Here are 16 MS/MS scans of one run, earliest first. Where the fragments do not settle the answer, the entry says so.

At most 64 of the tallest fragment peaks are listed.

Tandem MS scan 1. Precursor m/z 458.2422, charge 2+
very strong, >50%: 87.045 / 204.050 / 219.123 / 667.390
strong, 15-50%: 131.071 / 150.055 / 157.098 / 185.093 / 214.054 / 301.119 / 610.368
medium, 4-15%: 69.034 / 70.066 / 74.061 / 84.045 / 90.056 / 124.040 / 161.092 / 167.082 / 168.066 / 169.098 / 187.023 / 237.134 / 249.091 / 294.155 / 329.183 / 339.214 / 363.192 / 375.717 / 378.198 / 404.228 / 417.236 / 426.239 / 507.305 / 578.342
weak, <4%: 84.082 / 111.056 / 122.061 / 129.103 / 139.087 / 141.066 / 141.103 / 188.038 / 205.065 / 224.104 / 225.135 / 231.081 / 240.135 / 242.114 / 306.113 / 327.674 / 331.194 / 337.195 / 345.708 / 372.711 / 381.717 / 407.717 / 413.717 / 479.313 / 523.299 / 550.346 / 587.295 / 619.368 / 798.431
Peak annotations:
- y6, 610.368
- imm(T), 74.061
- y2, 161.092
- b5-CH4SO, 426.239
- y1, 90.056
- b7²⁺, 378.198
- b8²⁺, 413.717
- b2, 205.065
- b3, 306.113
- b3-CH4SO, 242.114
- b2-CH4SO, 141.066
- imm(K-NH3), 84.082
Peptide matches: {"GM(ox)TALHKAA": "30%", "none of these": "70%"}

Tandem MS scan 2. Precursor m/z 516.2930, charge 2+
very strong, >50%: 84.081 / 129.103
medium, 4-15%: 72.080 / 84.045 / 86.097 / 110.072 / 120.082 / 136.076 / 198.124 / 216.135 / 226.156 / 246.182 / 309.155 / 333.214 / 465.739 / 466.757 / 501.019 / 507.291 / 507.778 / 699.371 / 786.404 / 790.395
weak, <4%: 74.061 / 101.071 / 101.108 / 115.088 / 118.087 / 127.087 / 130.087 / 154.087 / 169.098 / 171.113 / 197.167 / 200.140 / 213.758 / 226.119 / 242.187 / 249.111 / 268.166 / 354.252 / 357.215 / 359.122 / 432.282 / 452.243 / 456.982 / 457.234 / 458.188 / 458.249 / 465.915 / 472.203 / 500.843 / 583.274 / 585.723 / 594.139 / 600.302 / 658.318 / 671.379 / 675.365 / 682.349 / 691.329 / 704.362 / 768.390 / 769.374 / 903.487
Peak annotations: none
Peptide matches: unassigned

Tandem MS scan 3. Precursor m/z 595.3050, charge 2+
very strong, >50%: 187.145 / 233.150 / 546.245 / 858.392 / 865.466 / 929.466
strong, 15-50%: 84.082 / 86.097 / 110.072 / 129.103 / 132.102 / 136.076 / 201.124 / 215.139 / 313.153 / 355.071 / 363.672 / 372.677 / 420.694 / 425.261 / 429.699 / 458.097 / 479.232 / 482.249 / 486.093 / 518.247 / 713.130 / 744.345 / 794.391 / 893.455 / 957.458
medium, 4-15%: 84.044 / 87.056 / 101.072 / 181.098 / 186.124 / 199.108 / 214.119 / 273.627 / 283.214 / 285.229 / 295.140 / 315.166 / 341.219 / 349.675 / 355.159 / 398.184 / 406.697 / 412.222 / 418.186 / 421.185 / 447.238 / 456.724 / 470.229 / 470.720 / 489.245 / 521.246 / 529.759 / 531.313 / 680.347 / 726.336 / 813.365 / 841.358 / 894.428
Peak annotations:
- b7, 858.392
- y2, 233.150
- b4, 546.245
- a8, 929.466
- b8²⁺, 479.232
- imm(L/I), 86.097
- b7-H2O²⁺, 420.694
- b7-CH4SO, 794.391
- b6, 744.345
- b6-H2O²⁺, 363.672
- b8, 957.458
- y2-H2O, 215.139
- b7²⁺, 429.699
- y1, 132.102
- int. VT, 201.124
- b8-CH4SO, 893.455
- int. PTN, 313.153
- b4-CH4SO, 482.249
- b6²⁺, 372.677
- int. NV-CO, 186.124
- b9-NH3²⁺, 521.246
- b6-H2O, 726.336
- imm(N), 87.056
- int. PTN-H2O, 295.140
- b6-CH4SO, 680.347
- b9²⁺, 529.759
- b7-NH3²⁺, 421.185
- imm(Q), 101.072
- b3, 418.186
- int. NV, 214.119
- int. PTNV, 412.222
- b8-NH3²⁺, 470.720
- imm(Q-NH3), 84.044
- int. PT-H2O, 181.098
- b8-H2O²⁺, 470.229
- int. TNV, 315.166
- int. PT, 199.108
- b7-NH3, 841.358
Peptide matches: {"M(ox)RNQPTNVTL": "95%"}
PTMs: oxidation on M1 | Molecular formula: C48H84N16O17S | Monoisotopic mass: 1188.5921 Da | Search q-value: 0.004 | Residues whose order the peaks leave open: M1-N3, P5-T6

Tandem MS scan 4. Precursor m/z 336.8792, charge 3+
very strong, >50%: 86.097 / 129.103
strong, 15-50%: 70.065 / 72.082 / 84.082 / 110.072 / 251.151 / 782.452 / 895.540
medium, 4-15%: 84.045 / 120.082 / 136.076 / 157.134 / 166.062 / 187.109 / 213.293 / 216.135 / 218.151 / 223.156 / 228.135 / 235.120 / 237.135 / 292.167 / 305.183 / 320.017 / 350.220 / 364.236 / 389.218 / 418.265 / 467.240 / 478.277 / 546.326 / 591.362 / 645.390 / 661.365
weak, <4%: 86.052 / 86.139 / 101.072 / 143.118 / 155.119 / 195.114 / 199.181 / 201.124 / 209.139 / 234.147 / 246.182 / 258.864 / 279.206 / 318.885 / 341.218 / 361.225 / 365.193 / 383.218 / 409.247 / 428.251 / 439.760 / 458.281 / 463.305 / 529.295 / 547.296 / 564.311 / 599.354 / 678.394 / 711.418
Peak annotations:
- imm(L/I), 86.097
- int. LH, 251.151
- imm(K-NH3), 84.082
- y7, 782.452
- imm(V), 72.082
- y8, 895.540
- imm(H), 110.072
- int. SK, 216.135
- y6, 645.390
- b3, 364.236
- y3, 305.183
- int. LHV, 350.220
- y2, 218.151
- int. LHVQ, 478.277
- int. VQ, 228.135
- int. HV, 237.135
- y5, 546.326
- int. LH-CO, 223.156
- b5, 591.362
- y4, 418.265
- imm(Q-NH3), 84.045
- a2, 199.181
- y7-NH3²⁺, 383.218
- int. HV-CO, 209.139
- y8-NH3²⁺, 439.760
- b4, 463.305
- y2-NH3, 201.124
- y5-NH3, 529.295
- int. HVQ, 365.193
- imm(Q), 101.072
- int. VQI, 341.218
- int. VQIS, 428.251
Peptide matches: {"LLHVQISKA": "99%"}
PTMs: none | Molecular formula: C46H81N13O12 | Monoisotopic mass: 1007.6128 Da | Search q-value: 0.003 | Residues whose order the peaks leave open: K8-A9

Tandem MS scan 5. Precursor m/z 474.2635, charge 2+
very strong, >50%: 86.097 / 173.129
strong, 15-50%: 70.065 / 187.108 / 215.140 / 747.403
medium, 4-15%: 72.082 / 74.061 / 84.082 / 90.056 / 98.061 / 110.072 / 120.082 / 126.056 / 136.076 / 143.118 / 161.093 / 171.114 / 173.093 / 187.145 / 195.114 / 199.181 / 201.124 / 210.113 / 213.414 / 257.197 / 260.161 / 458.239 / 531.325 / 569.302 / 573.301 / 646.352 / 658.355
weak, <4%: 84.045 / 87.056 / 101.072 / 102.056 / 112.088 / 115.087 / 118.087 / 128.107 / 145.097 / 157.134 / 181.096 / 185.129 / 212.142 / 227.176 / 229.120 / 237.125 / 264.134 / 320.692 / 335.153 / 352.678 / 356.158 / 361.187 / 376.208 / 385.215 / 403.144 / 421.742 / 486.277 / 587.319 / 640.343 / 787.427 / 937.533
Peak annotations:
- a2, 173.129
- imm(L/I), 86.097
- y7, 747.403
- int. LT, 215.140
- b2, 201.124
- y2, 161.093
- int. LT-CO, 187.145
- y6, 646.352
- b5, 573.301
- imm(T), 74.061
- y5, 531.325
- y1, 90.056
- int. TA, 173.093
- b7-H2O²⁺, 385.215
- int. TA-CO, 145.097
- b7, 787.427
- y8-H2O²⁺, 421.742
- imm(R-NH3), 112.088
Peptide matches: {"SLTDRITAA": "90%"}
PTMs: none | Molecular formula: C39H70N12O15 | Monoisotopic mass: 946.5084 Da | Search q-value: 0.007 | Residues whose order the peaks leave open: S1-L2, I6-T7

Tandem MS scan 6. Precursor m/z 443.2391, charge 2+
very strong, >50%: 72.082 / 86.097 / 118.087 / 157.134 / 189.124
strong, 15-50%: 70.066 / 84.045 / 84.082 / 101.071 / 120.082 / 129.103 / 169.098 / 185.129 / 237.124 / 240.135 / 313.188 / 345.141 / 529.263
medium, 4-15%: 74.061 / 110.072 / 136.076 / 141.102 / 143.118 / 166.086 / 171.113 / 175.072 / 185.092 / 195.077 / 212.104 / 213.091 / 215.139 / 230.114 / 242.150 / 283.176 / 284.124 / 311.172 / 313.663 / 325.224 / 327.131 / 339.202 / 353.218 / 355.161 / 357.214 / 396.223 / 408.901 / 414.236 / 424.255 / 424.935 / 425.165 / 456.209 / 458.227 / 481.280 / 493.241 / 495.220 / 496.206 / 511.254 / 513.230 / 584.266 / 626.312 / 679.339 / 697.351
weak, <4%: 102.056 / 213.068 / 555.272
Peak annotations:
- y1, 118.087
- imm(V), 72.082
- y2, 189.124
- imm(L/I), 86.097
- a2, 157.134
- imm(P), 70.066
- imm(Q), 101.071
- b2, 185.129
- b5, 529.263
- int. PAA, 240.135
- int. QTD, 345.141
- int. PA, 169.098
- imm(Q-NH3), 84.045
- b3, 313.188
- y4, 357.214
- b5-H2O, 511.254
- int. QTD-H2O, 327.131
- b7, 697.351
- int. PA-CO, 141.102
- imm(T), 74.061
- b6, 626.312
- b4, 414.236
- int. DPA, 284.124
- int. DPAA, 355.161
- y3-H2O, 242.150
- int. QT, 230.114
- y4-H2O, 339.202
- b7-H2O, 679.339
- int. LQTD, 458.227
- y2-H2O, 171.113
- int. QT-H2O, 212.104
- b4-H2O, 396.223
Peptide matches: {"ALQTDPAAV": "95%"}
PTMs: none | Molecular formula: C38H64N10O14 | Monoisotopic mass: 884.4603 Da | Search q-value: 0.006 | Residues whose order the peaks leave open: A1-L2

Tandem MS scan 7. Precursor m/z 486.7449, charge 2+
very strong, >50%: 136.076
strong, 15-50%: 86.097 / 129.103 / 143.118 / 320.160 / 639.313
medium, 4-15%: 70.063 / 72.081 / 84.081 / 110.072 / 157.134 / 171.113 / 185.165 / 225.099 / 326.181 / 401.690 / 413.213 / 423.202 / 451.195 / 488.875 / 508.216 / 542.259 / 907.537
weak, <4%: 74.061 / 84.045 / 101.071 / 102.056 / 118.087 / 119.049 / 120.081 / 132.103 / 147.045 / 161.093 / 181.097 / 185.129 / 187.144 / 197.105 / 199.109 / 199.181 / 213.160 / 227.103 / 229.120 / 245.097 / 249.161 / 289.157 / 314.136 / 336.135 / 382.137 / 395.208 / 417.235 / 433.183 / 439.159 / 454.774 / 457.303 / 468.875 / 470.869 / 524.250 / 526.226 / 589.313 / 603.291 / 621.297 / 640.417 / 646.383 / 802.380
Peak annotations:
- imm(Y), 136.076
- y6, 639.313
- imm(L/I), 86.097
- y6²⁺, 320.160
- a2, 143.118
- y4, 413.213
- y3, 326.181
- b2, 171.113
- imm(P), 70.063
- imm(H), 110.072
- int. PESH, 451.195
- int. SH, 225.099
- y5, 542.259
- y7²⁺, 401.690
- int. PESHG, 508.216
- y6-H2O, 621.297
- imm(E-H2O), 84.045
- int. PE, 227.103
- int. SH-CO, 197.105
- int. PE-CO, 199.109
- y5-H2O, 524.250
- imm(E), 102.056
- y4-H2O, 395.208
- y7, 802.380
- y1, 132.103
- int. PES, 314.136
Peptide matches: {"GLYPESHGI": "95%"}
PTMs: none | Molecular formula: C44H65N11O14 | Monoisotopic mass: 971.4712 Da | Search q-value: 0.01 | Residues whose order the peaks leave open: G1-L2, H7-G8

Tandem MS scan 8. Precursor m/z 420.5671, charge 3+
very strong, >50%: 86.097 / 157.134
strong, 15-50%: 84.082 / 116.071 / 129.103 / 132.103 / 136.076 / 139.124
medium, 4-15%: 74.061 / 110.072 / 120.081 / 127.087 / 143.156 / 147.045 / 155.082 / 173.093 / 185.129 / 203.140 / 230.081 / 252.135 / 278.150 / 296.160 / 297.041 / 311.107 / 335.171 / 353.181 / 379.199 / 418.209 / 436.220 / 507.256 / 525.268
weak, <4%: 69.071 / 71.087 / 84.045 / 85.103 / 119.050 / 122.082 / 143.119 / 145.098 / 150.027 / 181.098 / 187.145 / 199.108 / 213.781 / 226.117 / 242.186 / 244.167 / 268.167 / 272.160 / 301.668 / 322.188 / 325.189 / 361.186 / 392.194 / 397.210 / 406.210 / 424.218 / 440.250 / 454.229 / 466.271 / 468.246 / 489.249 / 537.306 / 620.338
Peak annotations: none
Peptide matches: unassigned

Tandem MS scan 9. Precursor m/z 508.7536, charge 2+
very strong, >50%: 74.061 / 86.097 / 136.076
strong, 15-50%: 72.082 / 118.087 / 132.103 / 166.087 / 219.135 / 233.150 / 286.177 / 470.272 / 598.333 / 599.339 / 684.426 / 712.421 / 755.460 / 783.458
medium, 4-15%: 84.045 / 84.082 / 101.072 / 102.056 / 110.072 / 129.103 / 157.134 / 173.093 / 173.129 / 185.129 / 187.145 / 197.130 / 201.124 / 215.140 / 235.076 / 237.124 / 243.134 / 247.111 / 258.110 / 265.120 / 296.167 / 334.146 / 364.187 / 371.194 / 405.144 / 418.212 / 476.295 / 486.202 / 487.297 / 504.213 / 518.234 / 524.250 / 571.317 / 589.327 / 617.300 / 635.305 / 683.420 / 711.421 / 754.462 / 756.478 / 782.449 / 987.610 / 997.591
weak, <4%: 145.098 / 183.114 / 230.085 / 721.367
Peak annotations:
- imm(Y), 136.076
- imm(L/I), 86.097
- imm(T), 74.061
- y2, 219.135
- imm(V), 72.082
- y1, 118.087
- b2, 247.111
- y3-H2O, 364.187
- y2-H2O, 201.124
- b6-H2O, 617.300
- b6, 635.305
- b5-H2O, 504.213
- b3, 334.146
- b2-CH4SO, 183.114
Peptide matches: {"VM(ox)SSTLYTV": "95%"}
PTMs: oxidation on M2 | Molecular formula: C44H73N9O16S | Monoisotopic mass: 1015.4896 Da | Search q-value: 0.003 | Residues whose order the peaks leave open: V1-M2, S4-L6

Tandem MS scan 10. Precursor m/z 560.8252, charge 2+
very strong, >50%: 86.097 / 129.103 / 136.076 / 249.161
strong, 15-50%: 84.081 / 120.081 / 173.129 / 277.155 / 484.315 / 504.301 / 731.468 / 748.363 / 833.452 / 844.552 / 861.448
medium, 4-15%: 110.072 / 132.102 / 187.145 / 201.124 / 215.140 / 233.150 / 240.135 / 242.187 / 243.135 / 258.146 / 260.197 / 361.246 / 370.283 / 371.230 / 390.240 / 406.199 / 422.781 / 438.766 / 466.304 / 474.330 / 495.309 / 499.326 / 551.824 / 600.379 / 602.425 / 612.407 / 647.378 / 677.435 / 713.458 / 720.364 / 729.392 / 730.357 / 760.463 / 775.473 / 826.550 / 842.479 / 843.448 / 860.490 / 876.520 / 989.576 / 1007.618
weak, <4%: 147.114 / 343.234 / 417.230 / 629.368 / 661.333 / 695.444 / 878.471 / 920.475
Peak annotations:
- imm(L/I), 86.097
- a7, 833.452
- b7, 861.448
- imm(K-NH3), 84.081
- imm(F), 120.081
- b6, 748.363
- y2, 260.197
- y2-H2O, 242.187
- y1, 132.102
- y7, 860.490
- a6, 720.364
- y7-H2O, 842.479
- b6-H2O, 730.357
- b5, 661.333
Peptide matches: {"FLDRESIKL": "90%"}
PTMs: none | Molecular formula: C51H85N13O15 | Monoisotopic mass: 1119.6288 Da | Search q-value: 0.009 | Residues whose order the peaks leave open: F1-L2, D3-E5
Looks chimeric with: IYLEKLKTI [z=2] - y2 233.150, b2 277.155, y3 361.246, b3 390.240, y4 474.330, y5 602.425, b5 647.378, y6 731.468, b6 760.463, y7 844.552, y8 1007.618

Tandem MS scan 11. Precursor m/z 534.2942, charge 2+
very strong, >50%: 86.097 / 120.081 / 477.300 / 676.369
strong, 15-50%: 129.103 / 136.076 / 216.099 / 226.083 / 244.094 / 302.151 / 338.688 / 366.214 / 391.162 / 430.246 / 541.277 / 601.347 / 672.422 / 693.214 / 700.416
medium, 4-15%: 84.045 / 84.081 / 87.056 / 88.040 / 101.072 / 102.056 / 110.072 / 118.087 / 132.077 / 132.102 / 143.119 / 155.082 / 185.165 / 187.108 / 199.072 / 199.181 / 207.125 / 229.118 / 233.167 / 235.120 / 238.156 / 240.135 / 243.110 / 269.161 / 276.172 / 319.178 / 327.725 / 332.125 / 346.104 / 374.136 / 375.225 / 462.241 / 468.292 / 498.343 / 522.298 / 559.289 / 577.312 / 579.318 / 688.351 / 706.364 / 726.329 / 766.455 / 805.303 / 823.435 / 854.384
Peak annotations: none
Peptide matches: unknown

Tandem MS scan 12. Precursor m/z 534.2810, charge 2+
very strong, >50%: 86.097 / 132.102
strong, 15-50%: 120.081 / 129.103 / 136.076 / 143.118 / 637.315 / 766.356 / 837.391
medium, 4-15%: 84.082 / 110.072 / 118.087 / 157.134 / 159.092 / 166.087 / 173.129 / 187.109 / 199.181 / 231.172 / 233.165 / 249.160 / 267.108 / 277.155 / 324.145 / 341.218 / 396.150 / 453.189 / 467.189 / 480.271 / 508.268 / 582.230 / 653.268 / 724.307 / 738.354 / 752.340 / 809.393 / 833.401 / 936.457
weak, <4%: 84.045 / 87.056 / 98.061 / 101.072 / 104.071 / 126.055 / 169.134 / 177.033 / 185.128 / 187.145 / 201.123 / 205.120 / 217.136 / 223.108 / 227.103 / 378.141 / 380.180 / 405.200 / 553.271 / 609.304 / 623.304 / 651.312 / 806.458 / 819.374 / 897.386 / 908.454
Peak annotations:
- imm(L/I), 86.097
- y1, 132.102
- b7, 837.391
- b6, 766.356
- b5, 637.315
- imm(H), 110.072
- a2, 157.134
- b4, 508.268
- a7, 809.393
- int. HEEA, 467.189
- y2, 231.172
- int. WH, 324.145
- a4, 480.271
- int. WHEE, 582.230
- int. HE, 267.108
- int. HEE, 396.150
- imm(W), 159.092
- b8, 936.457
- a6, 738.354
- int. WHE, 453.189
- b2, 185.128
- b7-H2O, 819.374
- imm(E-H2O), 84.045
- int. HEE-H2O, 378.141
Peptide matches: {"ALWHEEAVL": "95%"}
PTMs: none | Molecular formula: C50H74N12O14 | Monoisotopic mass: 1066.5447 Da | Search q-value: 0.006 | Residues whose order the peaks leave open: A1-L2, W3-H4

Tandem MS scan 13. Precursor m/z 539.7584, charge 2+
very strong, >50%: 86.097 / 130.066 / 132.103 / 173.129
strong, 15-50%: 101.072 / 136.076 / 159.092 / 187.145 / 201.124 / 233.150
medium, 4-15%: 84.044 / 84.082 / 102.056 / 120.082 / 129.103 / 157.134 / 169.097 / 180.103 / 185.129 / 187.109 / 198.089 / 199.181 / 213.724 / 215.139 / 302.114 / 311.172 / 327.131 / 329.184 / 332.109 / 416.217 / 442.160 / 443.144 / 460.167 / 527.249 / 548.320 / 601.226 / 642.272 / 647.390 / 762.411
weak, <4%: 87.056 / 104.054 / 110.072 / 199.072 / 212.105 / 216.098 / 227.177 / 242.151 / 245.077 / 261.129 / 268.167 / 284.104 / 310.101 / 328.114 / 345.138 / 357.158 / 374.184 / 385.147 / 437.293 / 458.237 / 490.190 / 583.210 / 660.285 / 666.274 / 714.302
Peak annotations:
- imm(L/I), 86.097
- a2, 173.129
- y1, 132.103
- y2, 233.150
- imm(Q), 101.072
- imm(W), 159.092
- b2, 201.124
- int. QSED, 460.167
- imm(E-H2O), 84.044
- b3, 329.184
- int. SED, 332.109
- y2-H2O, 215.139
- int. DW, 302.114
- b6-H2O, 642.272
- int. QS-H2O, 198.089
- b3-H2O, 311.172
- b5-H2O, 527.249
- b4, 416.217
- imm(E), 102.056
- int. LQ, 242.151
- b6, 660.285
- int. QS, 216.098
- int. ED, 245.077
Peptide matches: {"SLQSEDWTL": "95%"}
PTMs: none | Molecular formula: C47H71N11O18 | Monoisotopic mass: 1077.4979 Da | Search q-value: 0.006 | Residues whose order the peaks leave open: S1-L2, E5-D6

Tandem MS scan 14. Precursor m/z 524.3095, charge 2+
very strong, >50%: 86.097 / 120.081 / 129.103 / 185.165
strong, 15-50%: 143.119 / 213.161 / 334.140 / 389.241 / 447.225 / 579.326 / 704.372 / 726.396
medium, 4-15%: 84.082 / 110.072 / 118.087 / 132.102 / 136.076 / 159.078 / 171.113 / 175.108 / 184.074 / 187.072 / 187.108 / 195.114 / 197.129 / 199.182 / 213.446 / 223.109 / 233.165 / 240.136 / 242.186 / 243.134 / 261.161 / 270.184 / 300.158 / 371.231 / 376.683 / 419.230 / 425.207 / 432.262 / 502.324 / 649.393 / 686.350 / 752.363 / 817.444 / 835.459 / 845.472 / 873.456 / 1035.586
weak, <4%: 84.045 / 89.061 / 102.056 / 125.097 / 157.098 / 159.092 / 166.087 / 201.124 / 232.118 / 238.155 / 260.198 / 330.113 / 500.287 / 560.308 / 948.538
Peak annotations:
- a2, 185.165
- imm(L/I), 86.097
- imm(F), 120.081
- int. GEF, 334.140
- y3, 389.241
- b2, 213.161
- int. LG-CO, 143.119
- int. LGEF, 447.225
- imm(K-NH3), 84.082
- a3, 242.186
- y1, 132.102
- y7, 835.459
- y2-H2O, 243.134
- y4, 502.324
- int. GE, 187.072
- y7-H2O, 817.444
- int. LG, 171.113
- int. LGE, 300.158
- int. FL-CO, 233.165
- y5, 649.393
- y3-H2O, 371.231
- b3, 270.184
- int. FL, 261.161
- int. GE-CO, 159.078
- y8, 948.538
- imm(E), 102.056
- imm(E-H2O), 84.045
Peptide matches: {"VLGEFLKEI": "98%"}
PTMs: none | Molecular formula: C50H82N10O14 | Monoisotopic mass: 1046.6012 Da | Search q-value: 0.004 | Residues whose order the peaks leave open: K7-E8

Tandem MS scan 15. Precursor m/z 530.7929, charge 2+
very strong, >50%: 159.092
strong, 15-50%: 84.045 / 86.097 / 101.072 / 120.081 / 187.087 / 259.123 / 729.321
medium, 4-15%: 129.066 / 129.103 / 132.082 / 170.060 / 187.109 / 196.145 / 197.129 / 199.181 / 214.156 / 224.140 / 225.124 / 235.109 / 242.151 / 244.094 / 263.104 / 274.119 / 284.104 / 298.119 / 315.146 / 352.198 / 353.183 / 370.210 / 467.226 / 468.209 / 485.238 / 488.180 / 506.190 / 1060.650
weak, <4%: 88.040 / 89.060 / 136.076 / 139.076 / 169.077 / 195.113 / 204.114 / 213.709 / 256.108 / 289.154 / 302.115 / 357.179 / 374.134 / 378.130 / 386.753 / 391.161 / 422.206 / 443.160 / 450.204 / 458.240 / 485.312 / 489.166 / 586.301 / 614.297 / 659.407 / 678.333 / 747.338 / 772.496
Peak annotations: none
Peptide matches: none found

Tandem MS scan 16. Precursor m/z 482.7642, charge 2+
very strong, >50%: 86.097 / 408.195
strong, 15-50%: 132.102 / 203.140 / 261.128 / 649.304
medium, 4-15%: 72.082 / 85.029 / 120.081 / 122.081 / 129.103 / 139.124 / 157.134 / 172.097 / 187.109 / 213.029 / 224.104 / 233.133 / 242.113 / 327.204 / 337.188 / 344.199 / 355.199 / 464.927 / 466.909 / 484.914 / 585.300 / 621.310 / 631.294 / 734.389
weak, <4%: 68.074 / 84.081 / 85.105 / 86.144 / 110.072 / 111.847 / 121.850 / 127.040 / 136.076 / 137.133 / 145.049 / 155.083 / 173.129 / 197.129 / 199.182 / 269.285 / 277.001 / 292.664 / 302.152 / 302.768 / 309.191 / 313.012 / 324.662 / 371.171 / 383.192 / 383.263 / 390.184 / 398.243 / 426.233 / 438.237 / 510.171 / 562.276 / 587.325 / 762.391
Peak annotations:
- imm(L/I), 86.097
- b3, 408.195
- y1, 132.102
- y2, 203.140
- b2, 261.128
- b6, 649.304
- b6-H2O, 631.294
- imm(F), 120.081
- b3-CH4SO, 344.199
- int. PGS-H2O, 224.104
- a2, 233.133
- int. PGS, 242.113
- int. PGSI, 355.199
- a7, 734.389
- a6, 621.310
- b7, 762.391
- b5, 562.276
- b3-H2O, 390.184
- b2-CH4SO, 197.129
- int. FPG, 302.152
- int. PG, 155.083
Peptide matches: {"M(ox)LFPGSIAL": "95%"}
PTMs: oxidation on M1 | Molecular formula: C45H73N9O12S | Monoisotopic mass: 963.5099 Da | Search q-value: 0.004 | Residues whose order the peaks leave open: M1-L2, P4-G5

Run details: The sample comes from Homo sapiens. The sample: extract: MHC class I immunoprecipitated peptides. No digest: the peptides were measured without adding a protease. The mass spectrometer used for acquisition was orbitrap.